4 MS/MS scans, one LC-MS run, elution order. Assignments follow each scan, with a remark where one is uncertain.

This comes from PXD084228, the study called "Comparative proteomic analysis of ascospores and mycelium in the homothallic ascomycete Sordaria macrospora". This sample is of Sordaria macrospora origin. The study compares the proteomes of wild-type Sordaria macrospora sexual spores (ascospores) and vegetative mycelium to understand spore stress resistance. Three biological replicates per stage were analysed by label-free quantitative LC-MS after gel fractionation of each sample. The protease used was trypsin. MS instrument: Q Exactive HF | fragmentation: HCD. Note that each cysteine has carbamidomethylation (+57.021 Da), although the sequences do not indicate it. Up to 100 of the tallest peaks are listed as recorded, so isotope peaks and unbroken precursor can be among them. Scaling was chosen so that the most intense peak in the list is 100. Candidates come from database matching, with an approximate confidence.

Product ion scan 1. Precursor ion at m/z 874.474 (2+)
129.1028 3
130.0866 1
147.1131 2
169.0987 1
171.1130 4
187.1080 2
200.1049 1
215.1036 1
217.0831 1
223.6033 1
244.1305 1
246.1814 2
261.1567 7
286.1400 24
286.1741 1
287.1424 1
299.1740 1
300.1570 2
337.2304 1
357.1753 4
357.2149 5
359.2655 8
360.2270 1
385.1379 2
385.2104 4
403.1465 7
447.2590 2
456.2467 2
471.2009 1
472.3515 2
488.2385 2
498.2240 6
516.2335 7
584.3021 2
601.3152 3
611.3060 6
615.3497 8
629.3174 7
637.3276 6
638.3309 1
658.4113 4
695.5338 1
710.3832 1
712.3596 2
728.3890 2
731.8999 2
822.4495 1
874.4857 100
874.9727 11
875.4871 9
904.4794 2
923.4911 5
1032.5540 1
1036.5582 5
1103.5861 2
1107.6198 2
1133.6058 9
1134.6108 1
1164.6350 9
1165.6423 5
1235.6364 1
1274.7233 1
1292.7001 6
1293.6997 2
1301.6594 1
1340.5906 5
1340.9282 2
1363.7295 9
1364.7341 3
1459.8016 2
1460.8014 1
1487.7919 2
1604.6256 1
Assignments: none made
Match: unknown
Observed mass: 1746.933 Da

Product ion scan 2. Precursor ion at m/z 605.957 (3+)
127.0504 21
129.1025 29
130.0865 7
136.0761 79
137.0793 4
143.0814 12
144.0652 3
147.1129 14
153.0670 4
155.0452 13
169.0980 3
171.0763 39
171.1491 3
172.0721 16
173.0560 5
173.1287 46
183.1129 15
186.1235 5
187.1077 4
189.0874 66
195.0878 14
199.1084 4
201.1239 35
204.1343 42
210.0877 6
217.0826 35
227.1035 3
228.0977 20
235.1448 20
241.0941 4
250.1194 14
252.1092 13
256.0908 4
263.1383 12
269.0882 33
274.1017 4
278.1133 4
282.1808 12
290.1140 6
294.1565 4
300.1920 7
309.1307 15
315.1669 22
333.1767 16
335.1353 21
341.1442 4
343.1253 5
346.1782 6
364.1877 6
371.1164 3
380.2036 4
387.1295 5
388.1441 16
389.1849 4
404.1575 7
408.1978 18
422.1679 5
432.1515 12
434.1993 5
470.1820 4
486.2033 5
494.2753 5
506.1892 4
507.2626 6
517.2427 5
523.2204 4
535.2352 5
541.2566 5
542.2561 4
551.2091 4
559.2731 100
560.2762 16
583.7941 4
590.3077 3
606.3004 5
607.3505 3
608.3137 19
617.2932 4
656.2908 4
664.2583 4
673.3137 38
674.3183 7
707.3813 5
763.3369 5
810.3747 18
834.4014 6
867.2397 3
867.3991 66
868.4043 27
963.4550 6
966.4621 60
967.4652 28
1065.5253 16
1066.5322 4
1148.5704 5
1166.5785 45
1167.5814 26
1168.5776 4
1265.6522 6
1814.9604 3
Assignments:
y1 +K	147.11
y2 +G	204.13
y3 +E	333.18
y5 +PE	559.27
y6 +N	673.31
y7 +H	810.37
y8 +G	867.40
y8^2+	434.20
y9 +V	966.46
y10 +V	1065.53
y11 +T	1166.58
y11^2+	583.79
y12 +V	1265.65
b2 +[Formyl]-TS	217.08
b3 +G	274.10
b4 +N	388.14
b5 +Y	551.21
y1-18	129.10
y1-17	130.09
y2-18	186.12
y2-17	187.11
y3-18	315.17
y5-18	541.26
y6-17	656.29
y11-18	1148.57
b3-18	256.09
b4-17	371.12
a2	189.09
internal-GN	172.07
internal-VT-28	173.13
internal-VT-18	183.11
internal-GH	195.09
internal-PE-28	199.11
internal-VT	201.12
internal-PE	227.10
internal-YV-28	235.14
internal-NY-28	250.12
internal-HN	252.11
internal-YV	263.14
internal-NY	278.11
internal-VTV-18	282.18
internal-VGH	294.16
internal-VTV	300.19
internal-GHN	309.13
internal-GNY	335.14
internal-NPE	341.14
internal-YVT-18	346.18
internal-YVT	364.19
internal-VGHN	408.20
internal-SGNY	422.17
imm Y	136.08
imm Y isotope	137.08
y5 isotope	560.28
y6 isotope	674.32
y8 isotope	868.40
y9 isotope	967.47
y10 isotope	1066.53
y11 isotope	1167.58
y11 2nd isotope	1168.58
Match: [Formyl]-TSGNYVTVVGHNPEEGK, 55%; TS[Formyl]GNYVTVVGHNPEEGK, 25%; T[Formyl]SGNYVTVVGHNPEEGK, 5%
Observed mass: 1814.849 Da

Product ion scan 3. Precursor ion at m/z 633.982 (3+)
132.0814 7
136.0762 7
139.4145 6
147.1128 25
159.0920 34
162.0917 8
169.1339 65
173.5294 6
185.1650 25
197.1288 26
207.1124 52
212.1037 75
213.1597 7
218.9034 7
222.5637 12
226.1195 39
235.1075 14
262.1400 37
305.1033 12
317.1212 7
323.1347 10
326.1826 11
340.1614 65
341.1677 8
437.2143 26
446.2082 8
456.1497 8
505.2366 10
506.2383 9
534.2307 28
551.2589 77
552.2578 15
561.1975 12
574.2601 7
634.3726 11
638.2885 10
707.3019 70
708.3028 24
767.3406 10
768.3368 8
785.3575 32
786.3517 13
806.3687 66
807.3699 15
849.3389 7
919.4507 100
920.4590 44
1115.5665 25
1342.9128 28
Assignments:
y1 +K	147.11
y2 +D	262.14
y4 +GW	505.24
y6 +S[Formyl]S	707.30
y7 +V	806.37
y8 +I	919.45
y10 +PV	1115.57
b2 +FS	235.11
b4 +PN	446.21
b7 +PQN	785.36
y5-18	574.26
b7-18	767.34
a2	207.11
internal-PV-28	169.13
internal-VI-28	185.17
internal-PV	197.13
internal-PN	212.10
internal-VI	213.16
internal-PQ	226.12
internal-NPQ	340.16
internal-PNPQ	437.21
internal-PNPQN	551.26
imm W	159.09
internal-NPQ isotope	341.17
internal-PNPQN isotope	552.26
y6 isotope	708.30
y7 isotope	807.37
y8 isotope	920.46
Match: FSPNPQNPVIVS[Formyl]SGWDK, 65%; FSPNPQNPVIVSS[Formyl]GWDK, 25%
Observed mass: 1898.924 Da

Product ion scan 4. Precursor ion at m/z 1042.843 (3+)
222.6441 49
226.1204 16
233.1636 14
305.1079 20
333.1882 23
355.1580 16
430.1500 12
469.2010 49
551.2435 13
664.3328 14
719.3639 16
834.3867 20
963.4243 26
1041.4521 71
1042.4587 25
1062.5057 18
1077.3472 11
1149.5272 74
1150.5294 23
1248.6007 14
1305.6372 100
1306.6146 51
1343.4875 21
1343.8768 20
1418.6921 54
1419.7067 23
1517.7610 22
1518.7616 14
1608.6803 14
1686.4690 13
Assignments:
y3 +ASR	333.19
y7	719.36
y8 +D	834.39
y9 +E	963.42
y10 +V	1062.51
y11 +S	1149.53
y12 +V	1248.60
y13 +G	1305.64
y14 +I	1418.69
y15 +V	1517.76
b19	1608.68
internal-PQE	355.16
internal-PQEN	469.20
y11 isotope	1150.53
y14 isotope	1419.71
y15 isotope	1518.76
Match: VGPGSTGGGGAN[Deamidated]GAPQENVVIGVSVEDAESVASR as its M+1 isotope, 65%; VGPGSTGGGGANGAPQENVVIGVSVEDAESVASR as its M+2 isotope, 10%; VGPGSTGGGGANGAPQEN[Deamidated]VVIGVSVEDAESVASR as its M+1 isotope, 10%
Observed mass: 3125.507 Da (M+1 peak)